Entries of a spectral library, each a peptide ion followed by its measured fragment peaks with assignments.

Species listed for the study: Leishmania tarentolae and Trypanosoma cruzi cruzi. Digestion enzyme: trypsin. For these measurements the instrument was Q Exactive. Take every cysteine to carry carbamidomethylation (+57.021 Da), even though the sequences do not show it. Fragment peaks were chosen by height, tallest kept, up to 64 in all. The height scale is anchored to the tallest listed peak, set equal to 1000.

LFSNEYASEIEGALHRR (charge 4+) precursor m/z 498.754
137.0792: I = 178
159.0916: I = 212
175.1189: I = 420 (y1)
185.0553: I = 94
189.0870: I = 173
199.0718: I = 90
202.0825: I = 261
203.1180: I = 199
212.1025: I = 295
215.1391: I = 84
217.0819: I = 226
219.0801: I = 128
229.1297: I = 175
233.1647: I = 547 (a2)
235.1078: I = 82
237.0900: I = 446
244.0924: I = 123
246.1236: I = 83
251.1209: I = 367
257.0915: I = 155
261.1600: I = 226 (b2)
274.1183: I = 128
279.1163: I = 231
307.1388: I = 76
314.0982: I = 137
331.1240: I = 281 (internal SNE)
340.1611: I = 830
355.2147: I = 376 (y6^2)
366.1463: I = 88
384.1585: I = 84
419.7354: I = 326 (y7^2)
427.1912: I = 174
444.2132: I = 85
459.2329: I = 116
462.2327: I = 79 (b4)
470.2033: I = 83
476.2773: I = 649 (y8^2)
478.1927: I = 119 (internal FSNE)
485.2145: I = 94
487.2287: I = 286
502.2421: I = 127
539.2222: I = 81
540.7993: I = 296 (y9^2)
546.2563: I = 86
556.2419: I = 78
563.2789: I = 95 (a5)
574.2596: I = 187
575.8016: I = 97 (y10-NH3^2)
584.3151: I = 1000 (y10^2)
585.3299: I = 139
591.2769: I = 500 (b5)
595.2612: I = 114
596.2450: I = 208
610.8275: I = 94 (y11-H2O^2)
613.2722: I = 666
619.8330: I = 837 (y11^2)
692.3906: I = 123 (y6-NH3)
701.3658: I = 103 (y12^2)
725.3020: I = 78
732.3442: I = 120
742.3323: I = 167
743.3151: I = 302
760.3426: I = 541
821.4386: I = 124 (y7-NH3)
ID confidence: 99%

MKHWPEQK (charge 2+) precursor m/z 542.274
84.0811: I = 292 (immonium K-NH3)
87.1565: I = 146
109.6712: I = 127
129.1023: I = 1000 (y1-H2O)
163.8275: I = 131
167.8710: I = 127
214.2270: I = 135
231.1228: I = 268
257.1631: I = 189
275.1713: I = 172 (y2)
397.2000: I = 188 (b3)
400.0062: I = 138
412.7043: I = 187 (y6^2)
484.2360: I = 166 (y4-NH3)
501.2656: I = 526 (y4)
583.2824: I = 152 (b4)
620.3936: I = 150
640.2933: I = 156
687.3420: I = 308 (y5)
917.1185: I = 163
ID confidence: 99%

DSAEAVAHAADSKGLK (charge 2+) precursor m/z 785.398
129.1013: I = 198 (y1-H2O)
172.2267: I = 162
197.8880: I = 136
201.0865: I = 211 (internal AE)
203.0651: I = 195 (b2)
222.5514: I = 149
256.0920: I = 531 (b3-H2O)
272.1267: I = 165
274.1025: I = 282 (b3)
317.2192: I = 473 (y3)
391.3998: I = 196
403.1445: I = 457 (b4)
445.3869: I = 181
456.1719: I = 211 (b5-H2O)
461.4236: I = 177
474.1796: I = 793 (b5)
491.5233: I = 163
499.2743: I = 207 (y10^2)
532.3451: I = 480 (y5)
573.2544: I = 305 (b6)
584.3263: I = 264 (y12^2)
609.2208: I = 165
718.4109: I = 280 (y7)
727.8876: I = 238 (y15^2)
776.8837: I = 237 (parent-NH3^2)
789.4495: I = 439 (y8)
852.3770: I = 255 (b9)
926.5060: I = 890 (y9)
997.5446: I = 1000 (y10)
1096.6110: I = 402 (y11)
1167.6395: I = 425 (y12)
ID confidence: 99%